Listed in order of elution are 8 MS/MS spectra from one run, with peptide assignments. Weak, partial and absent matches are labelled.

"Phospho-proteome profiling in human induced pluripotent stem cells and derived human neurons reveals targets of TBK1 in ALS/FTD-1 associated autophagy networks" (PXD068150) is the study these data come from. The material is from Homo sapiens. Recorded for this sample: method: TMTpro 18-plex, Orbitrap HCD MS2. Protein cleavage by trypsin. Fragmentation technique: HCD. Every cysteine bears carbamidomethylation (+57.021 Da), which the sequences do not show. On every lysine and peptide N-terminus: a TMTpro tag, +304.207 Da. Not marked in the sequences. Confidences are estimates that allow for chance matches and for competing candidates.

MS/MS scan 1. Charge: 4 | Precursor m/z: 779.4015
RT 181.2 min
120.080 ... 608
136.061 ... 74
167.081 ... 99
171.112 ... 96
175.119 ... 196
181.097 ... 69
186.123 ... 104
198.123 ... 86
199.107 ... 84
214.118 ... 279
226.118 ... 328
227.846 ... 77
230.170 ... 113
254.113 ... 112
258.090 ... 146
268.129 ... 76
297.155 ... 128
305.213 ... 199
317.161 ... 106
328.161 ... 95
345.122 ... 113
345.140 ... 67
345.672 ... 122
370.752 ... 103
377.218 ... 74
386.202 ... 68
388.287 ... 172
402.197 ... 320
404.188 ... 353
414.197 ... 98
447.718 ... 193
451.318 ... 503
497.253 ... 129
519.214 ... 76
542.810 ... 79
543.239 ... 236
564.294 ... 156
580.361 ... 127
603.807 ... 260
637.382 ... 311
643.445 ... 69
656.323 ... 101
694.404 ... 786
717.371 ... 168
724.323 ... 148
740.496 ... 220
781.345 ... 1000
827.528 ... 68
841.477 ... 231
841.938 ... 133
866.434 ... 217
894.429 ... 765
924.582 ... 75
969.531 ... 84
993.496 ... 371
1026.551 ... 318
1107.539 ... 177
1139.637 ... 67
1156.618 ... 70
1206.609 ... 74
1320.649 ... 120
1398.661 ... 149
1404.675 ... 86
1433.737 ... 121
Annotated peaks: y1 = 451.318; y2 = 580.361; y3 = 637.382; y4 = 694.404; y5 = 841.477; y7 = 969.531; y8 = 1026.551; y9 = 1139.637; b3 = 564.294; b4 = 724.323; b5 = 781.345; b6 = 894.429; b7 = 993.496; b8 = 1107.539; b9 = 1206.609; b10 = 1320.649; b11 = 1433.737; a6 = 866.434; internal GI = 171.112; internal PT-H2O = 181.097; internal VN-CO = 186.123; internal PT = 199.107; internal VN = 214.118; internal NVN = 328.161; internal SGAE = 345.140; internal PTSGA = 414.197; internal PTSGAE = 543.239; imm. F = 120.080; whole tag = 305.213
Likeliest peptide: GSDCGIVNVNIPTSGAEIGGAFGGEK [good, 90%]
Molecular formula: C121[13C]14H218N32[15N]4O45S; Calculated mass: 3113.5949 Da; Explained intensity: 61%

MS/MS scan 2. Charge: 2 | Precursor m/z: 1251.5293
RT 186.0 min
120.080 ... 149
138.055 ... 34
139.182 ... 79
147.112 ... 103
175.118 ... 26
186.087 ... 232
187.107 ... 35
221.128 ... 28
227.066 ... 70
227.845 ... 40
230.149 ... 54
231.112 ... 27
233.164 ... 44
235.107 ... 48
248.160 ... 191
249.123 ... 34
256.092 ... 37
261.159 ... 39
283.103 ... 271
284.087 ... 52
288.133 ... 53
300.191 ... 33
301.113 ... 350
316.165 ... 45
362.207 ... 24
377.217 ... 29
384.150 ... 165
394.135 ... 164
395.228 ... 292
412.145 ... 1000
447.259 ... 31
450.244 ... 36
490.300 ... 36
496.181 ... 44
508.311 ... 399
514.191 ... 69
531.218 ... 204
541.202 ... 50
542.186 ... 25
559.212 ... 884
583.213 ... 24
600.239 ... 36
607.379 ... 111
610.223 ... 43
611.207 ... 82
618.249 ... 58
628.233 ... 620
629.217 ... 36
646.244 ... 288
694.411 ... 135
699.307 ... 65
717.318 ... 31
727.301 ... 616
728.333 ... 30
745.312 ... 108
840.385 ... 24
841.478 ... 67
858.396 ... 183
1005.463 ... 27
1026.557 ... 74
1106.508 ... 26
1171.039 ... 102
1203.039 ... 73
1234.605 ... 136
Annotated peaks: y1 = 175.118; y3 = 450.244; y5 = 728.333; imm. F = 120.080
Likeliest peptide: SAAEM[Oxidation]YGS[Phospho]SFDLDYDFQR [speculative, 20%]; else S[Phospho]AAEM[Oxidation]YGSSFDLDYDFQR [speculative, 15%]; else SAAEM[Oxidation]YGSS[Phospho]FDLDYDFQR [speculative, 10%]; else SAAEM[Oxidation]Y[Phospho]GSSFDLDYDFQR [speculative, 10%]

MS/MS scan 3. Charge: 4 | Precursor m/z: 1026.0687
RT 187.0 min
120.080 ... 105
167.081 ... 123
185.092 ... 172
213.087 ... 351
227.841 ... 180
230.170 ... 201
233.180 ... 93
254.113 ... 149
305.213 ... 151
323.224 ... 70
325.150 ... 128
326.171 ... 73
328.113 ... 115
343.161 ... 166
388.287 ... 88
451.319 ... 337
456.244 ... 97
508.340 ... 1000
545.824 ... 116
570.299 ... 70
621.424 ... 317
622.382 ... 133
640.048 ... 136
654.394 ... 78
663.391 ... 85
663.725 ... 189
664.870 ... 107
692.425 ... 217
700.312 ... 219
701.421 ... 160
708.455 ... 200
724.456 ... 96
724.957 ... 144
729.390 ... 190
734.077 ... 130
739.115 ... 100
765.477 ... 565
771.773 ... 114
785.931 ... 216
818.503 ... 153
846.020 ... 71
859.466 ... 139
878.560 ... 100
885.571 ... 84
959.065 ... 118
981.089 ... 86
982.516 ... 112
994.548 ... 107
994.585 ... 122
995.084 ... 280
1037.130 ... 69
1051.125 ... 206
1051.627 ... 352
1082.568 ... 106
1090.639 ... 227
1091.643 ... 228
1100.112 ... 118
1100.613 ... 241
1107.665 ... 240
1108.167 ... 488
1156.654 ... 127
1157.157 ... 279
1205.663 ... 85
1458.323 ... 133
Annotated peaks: y1 = 451.319; y2 = 508.340; y3 = 621.424; y4 = 708.455; y5 = 765.477; y6 = 878.560; y8 = 1090.639; y8²⁺ = 545.824; y9 = 1205.663; b4²⁺ = 724.456; b11²⁺ = 1100.112; b12²⁺ = 1156.654; b9-H3PO4²⁺ = 959.065; b10-H3PO4²⁺ = 994.585; b11-H3PO4²⁺ = 1051.125; b12-H3PO4²⁺ = 1107.665; internal PDL = 326.171; internal DPD = 328.113; internal PSSA = 343.161; internal PSSAI = 456.244; whole tag = 305.213; b4²⁺+i = 724.957; b10-H3PO4²⁺+i = 995.084; b11-H3PO4²⁺+i = 1051.627; y8+i = 1091.643; b11²⁺+i = 1100.613; b12-H3PO4²⁺+i = 1108.167; b12²⁺+i = 1157.157
Likeliest peptide: KKYDLES[Phospho]ASAILPSSAIEDPDLGSLGK [tentative, 55%]; else KKYDLESAS[Phospho]AILPSSAIEDPDLGSLGK [tentative, 45%]

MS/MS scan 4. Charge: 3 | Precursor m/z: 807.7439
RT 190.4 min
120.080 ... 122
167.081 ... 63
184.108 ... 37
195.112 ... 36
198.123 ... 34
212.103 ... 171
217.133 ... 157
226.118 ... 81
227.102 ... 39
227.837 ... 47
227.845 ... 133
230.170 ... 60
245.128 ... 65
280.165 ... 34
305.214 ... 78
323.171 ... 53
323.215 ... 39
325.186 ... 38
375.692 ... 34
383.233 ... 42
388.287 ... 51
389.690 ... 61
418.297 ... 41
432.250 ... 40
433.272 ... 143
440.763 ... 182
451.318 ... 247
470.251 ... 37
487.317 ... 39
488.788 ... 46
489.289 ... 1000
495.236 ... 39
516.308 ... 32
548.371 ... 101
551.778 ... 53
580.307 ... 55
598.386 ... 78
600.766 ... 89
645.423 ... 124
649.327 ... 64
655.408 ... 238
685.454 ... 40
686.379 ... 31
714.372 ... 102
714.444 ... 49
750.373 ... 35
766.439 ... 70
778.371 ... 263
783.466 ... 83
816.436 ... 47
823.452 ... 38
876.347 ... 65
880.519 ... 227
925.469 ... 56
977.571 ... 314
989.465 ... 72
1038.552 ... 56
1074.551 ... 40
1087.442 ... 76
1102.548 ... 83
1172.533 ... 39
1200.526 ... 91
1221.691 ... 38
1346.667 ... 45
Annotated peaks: y1 = 451.318; y2 = 598.386; y3 = 655.408; y4 = 783.466; y5 = 880.519; y5²⁺ = 440.763; y6 = 977.571; y6²⁺ = 489.289; y8 = 1221.691; b1 = 433.272; b2 = 580.307; b4 = 876.347; b6 = 1087.442; b7 = 1200.526; y4-NH3 = 766.439; y5-NH3²⁺ = 432.250; b2-CH4SO = 516.308; b3-H3PO4 = 649.327; b4-H3PO4 = 778.371; b6-H3PO4 = 989.465; b7-H3PO4 = 1102.548; b9-H3PO4 = 1346.667; a7 = 1172.533; internal PN-CO = 184.108; internal PP = 195.112; internal PQ-CO = 198.123; internal PN = 212.103; internal PF-CO = 217.133; internal PQ = 226.118; internal EP = 227.102; internal PF = 245.128; internal PPQ = 323.171; internal PNI = 325.186; imm. F = 120.080; whole tag = 305.214
Likeliest peptide: QM[Oxidation]S[Phospho]EPNIPFPPQGFK [firm, 99%]
Molecular formula: C95[13C]14H168N21[15N]4O32PS; Calculated mass: 2420.2097 Da; Explained intensity: 73%

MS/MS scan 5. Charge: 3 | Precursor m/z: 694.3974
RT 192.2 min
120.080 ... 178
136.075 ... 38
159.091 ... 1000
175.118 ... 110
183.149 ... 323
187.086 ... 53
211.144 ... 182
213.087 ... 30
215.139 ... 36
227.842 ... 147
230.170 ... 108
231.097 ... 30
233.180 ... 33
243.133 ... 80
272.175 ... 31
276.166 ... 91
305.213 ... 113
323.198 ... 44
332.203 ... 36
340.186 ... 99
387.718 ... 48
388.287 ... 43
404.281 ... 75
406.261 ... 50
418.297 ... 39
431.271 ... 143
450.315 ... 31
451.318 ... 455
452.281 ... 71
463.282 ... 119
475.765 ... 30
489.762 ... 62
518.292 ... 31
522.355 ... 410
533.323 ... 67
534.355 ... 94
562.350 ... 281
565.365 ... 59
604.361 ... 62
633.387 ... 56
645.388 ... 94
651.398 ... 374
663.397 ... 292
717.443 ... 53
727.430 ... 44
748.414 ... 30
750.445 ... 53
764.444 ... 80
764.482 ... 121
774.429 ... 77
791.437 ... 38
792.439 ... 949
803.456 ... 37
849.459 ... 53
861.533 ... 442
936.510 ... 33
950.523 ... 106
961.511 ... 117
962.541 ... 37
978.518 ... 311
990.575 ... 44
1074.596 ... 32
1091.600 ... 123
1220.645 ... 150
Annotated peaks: y1 = 451.318; y2 = 522.355; y3 = 651.398; y4 = 764.482; y5 = 861.533; y5²⁺ = 431.271; y6 = 990.575; b1 = 406.261; b2 = 463.282; b3 = 562.350; b4 = 663.397; b5 = 792.439; b6 = 978.518; b7 = 1091.600; b8 = 1220.645; y3-H2O = 633.387; b5-H2O = 774.429; a3 = 534.355; a5 = 764.444; a6 = 950.523; internal PL-CO = 183.149; internal PL = 211.144; internal TE-H2O = 213.087; internal LE-CO = 215.139; internal TE = 231.097; internal LE = 243.133; internal LEP = 340.186; imm. W = 159.091; whole tag = 305.213
Likeliest peptide: TGVTEWLEPLEAK [firm, 99%]
Molecular formula: C83[13C]14H155N17[15N]4O28; Calculated mass: 2080.1702 Da; Explained intensity: 76%

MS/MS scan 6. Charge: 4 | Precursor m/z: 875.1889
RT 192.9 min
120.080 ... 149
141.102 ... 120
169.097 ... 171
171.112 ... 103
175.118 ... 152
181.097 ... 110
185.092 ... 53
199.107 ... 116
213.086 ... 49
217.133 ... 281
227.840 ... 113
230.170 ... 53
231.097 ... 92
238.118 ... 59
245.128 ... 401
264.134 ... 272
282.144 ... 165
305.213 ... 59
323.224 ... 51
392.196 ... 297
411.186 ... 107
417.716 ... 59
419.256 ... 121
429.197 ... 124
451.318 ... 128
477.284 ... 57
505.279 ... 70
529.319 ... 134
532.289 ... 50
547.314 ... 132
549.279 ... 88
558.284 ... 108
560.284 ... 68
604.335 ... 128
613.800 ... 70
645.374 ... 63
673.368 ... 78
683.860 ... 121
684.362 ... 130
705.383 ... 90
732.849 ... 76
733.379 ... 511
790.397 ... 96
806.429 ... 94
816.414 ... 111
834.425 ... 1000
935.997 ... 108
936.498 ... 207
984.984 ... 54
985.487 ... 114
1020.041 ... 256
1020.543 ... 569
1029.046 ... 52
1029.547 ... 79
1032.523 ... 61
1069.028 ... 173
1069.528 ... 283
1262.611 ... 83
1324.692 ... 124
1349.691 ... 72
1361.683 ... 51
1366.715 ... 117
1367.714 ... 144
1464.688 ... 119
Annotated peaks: y1 = 175.118; y4 = 529.319; y13 = 1464.688; y13²⁺ = 732.849; y17²⁺ = 984.984; y19²⁺ = 1069.028; b1 = 419.256; b2 = 547.314; b3 = 604.335; b4 = 733.379; b5 = 834.425; b7 = 1032.523; b9 = 1262.611; b10 = 1361.683; y13-H3PO4 = 1366.715; y13-H3PO4²⁺ = 683.860; y17-H3PO4²⁺ = 935.997; y19-H3PO4²⁺ = 1020.041; b5-H2O = 816.414; a4 = 705.383; a5 = 806.429; internal PFF = 392.196; internal ETPT = 429.197; internal PFFL = 505.279; internal PAPFF = 560.284; internal PAPFFL = 673.368; imm. F = 120.080; whole tag = 305.213; y13-H3PO4²⁺+i = 684.362; y17-H3PO4²⁺+i = 936.498; y17²⁺+i = 985.487; y19-H3PO4²⁺+i = 1020.543; y19²⁺+i = 1069.528; y13-H3PO4+i = 1367.714
Likeliest peptide: NQGETPTTEVPAPFFLPASLSANNT[Phospho]PTRR [tentative, 50%]; else NQGETPTTEVPAPFFLPAS[Phospho]LSANNTPTRR [speculative, 20%]; else NQGETPTTEVPAPFFLPASLS[Phospho]ANNTPTRR [speculative, 20%]

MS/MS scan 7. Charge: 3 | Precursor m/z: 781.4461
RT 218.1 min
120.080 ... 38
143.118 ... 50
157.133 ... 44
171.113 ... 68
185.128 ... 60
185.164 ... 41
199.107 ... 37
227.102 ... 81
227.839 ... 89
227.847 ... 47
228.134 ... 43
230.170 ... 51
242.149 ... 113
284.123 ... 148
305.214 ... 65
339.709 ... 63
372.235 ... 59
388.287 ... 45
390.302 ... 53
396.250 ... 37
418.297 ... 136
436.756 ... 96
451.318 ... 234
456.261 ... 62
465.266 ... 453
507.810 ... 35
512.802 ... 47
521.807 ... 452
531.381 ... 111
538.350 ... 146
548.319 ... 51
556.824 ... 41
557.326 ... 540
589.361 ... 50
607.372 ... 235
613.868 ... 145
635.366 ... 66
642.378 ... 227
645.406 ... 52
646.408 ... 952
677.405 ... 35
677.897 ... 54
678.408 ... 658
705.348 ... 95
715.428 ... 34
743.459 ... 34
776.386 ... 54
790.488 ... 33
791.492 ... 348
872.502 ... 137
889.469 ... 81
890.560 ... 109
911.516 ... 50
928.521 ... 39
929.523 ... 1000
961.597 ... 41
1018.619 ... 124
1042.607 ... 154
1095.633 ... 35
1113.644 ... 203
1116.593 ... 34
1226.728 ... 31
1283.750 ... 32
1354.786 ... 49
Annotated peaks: y1 = 451.318; y2 = 538.350; y3 = 705.348; y4 = 776.386; y5 = 889.469; y8 = 1116.593; b1 = 418.297; b2 = 531.381; b3 = 646.408; b4 = 743.459; b5 = 872.502; b6 = 929.523; b7 = 1042.607; b8 = 1113.644; b9 = 1226.728; b10 = 1283.750; b11 = 1354.786; y3-H3PO4 = 607.372; y4-H3PO4 = 678.408; y4-H3PO4²⁺ = 339.709; y5-H3PO4 = 791.492; y5-H3PO4²⁺ = 396.250; y6-H3PO4 = 890.560; y7-H3PO4 = 961.597; y8-H3PO4 = 1018.619; b6-H2O = 911.516; b8-H2O = 1095.633; a1 = 390.302; internal GL-CO = 143.118; internal LA-CO = 157.133; internal GL = 171.113; internal LA = 185.128; internal PE-CO = 199.107; internal PE = 227.102; internal GAV = 228.134; internal GLA = 242.149; internal PEG = 284.123; whole tag = 305.214
Likeliest peptide: ILDPEGLALGAVIAS[Phospho]SK [firm, 98%]
Molecular formula: C90[13C]14H179N20[15N]4O33P; Calculated mass: 2341.3155 Da; Explained intensity: 67%

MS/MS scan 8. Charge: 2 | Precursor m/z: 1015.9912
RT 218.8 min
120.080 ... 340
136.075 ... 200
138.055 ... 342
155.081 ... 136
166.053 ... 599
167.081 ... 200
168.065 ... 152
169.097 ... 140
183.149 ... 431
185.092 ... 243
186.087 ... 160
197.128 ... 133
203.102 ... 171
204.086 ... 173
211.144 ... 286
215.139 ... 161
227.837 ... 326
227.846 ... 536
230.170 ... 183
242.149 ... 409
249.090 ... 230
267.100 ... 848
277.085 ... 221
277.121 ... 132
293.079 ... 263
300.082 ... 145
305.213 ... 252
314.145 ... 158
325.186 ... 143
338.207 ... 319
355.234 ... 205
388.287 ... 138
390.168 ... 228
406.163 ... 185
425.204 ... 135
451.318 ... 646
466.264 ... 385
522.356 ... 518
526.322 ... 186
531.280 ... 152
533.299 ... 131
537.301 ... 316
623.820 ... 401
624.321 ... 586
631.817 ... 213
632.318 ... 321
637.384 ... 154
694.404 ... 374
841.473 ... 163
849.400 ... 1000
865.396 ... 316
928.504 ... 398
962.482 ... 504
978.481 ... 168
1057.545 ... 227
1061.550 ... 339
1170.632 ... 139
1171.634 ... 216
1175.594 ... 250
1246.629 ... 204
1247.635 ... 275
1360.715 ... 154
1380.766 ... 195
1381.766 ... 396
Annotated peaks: b2 = 533.299; b5 = 849.400; b6 = 962.482; b7 = 1061.550; b8 = 1175.594; b9 = 1246.629; whole tag = 305.213; b9+i = 1247.635
Likeliest peptide: NNSNDIVNAIMELT[Phospho]V [good, 90%]
Molecular formula: C76[13C]7H141N20[15N]2O32PS; Calculated mass: 2029.9716 Da; Explained intensity: 16%